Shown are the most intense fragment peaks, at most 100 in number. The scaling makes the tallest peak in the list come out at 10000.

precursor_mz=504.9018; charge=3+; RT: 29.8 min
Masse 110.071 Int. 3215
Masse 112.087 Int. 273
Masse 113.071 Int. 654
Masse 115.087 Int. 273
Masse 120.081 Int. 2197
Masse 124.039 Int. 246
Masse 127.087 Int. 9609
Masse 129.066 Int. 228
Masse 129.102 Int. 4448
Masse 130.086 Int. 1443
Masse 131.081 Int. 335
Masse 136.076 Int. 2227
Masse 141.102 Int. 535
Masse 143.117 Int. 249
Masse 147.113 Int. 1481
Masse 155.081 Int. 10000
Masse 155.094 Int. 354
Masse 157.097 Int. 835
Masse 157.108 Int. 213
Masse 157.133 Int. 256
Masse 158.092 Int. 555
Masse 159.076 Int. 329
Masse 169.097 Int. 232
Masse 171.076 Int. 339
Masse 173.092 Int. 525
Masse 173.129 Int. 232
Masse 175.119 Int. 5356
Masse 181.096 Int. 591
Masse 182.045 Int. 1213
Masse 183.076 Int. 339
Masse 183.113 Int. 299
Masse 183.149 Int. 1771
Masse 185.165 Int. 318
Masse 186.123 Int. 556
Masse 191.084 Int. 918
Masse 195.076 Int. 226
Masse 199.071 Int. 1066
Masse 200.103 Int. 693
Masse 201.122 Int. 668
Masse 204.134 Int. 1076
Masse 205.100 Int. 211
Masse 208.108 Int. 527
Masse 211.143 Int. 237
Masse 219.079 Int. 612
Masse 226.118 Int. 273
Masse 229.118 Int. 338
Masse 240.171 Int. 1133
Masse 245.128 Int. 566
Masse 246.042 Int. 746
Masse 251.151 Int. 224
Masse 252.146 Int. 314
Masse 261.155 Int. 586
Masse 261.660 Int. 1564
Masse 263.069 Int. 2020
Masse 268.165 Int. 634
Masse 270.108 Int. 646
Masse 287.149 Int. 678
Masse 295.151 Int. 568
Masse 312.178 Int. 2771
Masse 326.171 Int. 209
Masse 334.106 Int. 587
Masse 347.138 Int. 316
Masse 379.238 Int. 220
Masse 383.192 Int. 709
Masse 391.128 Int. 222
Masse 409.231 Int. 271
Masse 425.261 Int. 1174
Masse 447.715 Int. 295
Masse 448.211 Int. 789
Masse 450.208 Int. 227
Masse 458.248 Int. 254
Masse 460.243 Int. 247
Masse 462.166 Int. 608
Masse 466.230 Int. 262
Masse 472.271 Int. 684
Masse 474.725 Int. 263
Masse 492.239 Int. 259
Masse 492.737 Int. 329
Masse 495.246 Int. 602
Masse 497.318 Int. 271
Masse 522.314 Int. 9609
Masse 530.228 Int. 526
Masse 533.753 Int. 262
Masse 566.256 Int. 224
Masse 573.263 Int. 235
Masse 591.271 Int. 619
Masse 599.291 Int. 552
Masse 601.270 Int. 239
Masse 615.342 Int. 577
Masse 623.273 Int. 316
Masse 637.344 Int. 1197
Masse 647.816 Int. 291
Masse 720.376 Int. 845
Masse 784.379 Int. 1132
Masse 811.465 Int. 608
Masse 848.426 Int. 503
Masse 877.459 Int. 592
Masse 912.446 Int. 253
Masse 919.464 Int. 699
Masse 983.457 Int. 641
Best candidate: GPIDM[+15.9949]AQM[+15.9949]DPIHR, probability 99%
Modified residues: oxidation on M5 and oxidation on M8 | Formula: C62H101N19O21S2 | Calculated mass: 1511.6861 Da | Intensity explained: 64% | Backbone bonds with an ion: 11 of 12 | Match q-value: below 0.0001 | Protein match: ATP synthase subunit beta (PANT1444_LOCUS20575, A0A7S0I4T9) | Protein positions: 124-136 | Protein's organism: Phaeocystis antarctica | Measured neutral mass: 1511.684 Da
Explained peaks: b2 (155.081), a2 (127.087), y4 (522.314), y1 (175.119), immonium H (110.071), y2 (312.178), int DM[+15.9949] (263.069), int PI-CO (183.149), y4^2 (261.660), y5 (637.344), y3 (425.261), a3 (240.171), y6 (784.379), int M[+15.9949]A-CO (191.084), y6-CH4SO (720.376), y7-NH3^2 (448.211), b4 (383.192), int AQ (200.103), int ID-CO (201.122), b3 (268.165), y10-CH4SO^2 (591.271), int M[+15.9949]A (219.079), int DM[+15.9949]AQ (462.166), int DM[+15.9949]A (334.106), y2-NH3 (295.151), y1-NH3 (158.092), b5 (530.228), int ID (229.118), int M[+15.9949]AQ (347.138), y10^2 (623.273), y7-H2O^2 (447.715), immonium R-NH3 (112.087), b5-CH4SO (466.230), y8^2 (492.239), y8-CH4SO^2 (460.243), b6 (601.270), int PI (211.143), int IH (251.151), int QM[+15.9949]D (391.128), y1-H2O (157.108), int PID (326.171)

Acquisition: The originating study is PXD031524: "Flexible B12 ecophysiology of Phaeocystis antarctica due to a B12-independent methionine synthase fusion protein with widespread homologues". Sampled organism(s): Phaeocystis antarctica. Digested with trypsin. These spectra were measured on Q Exactive.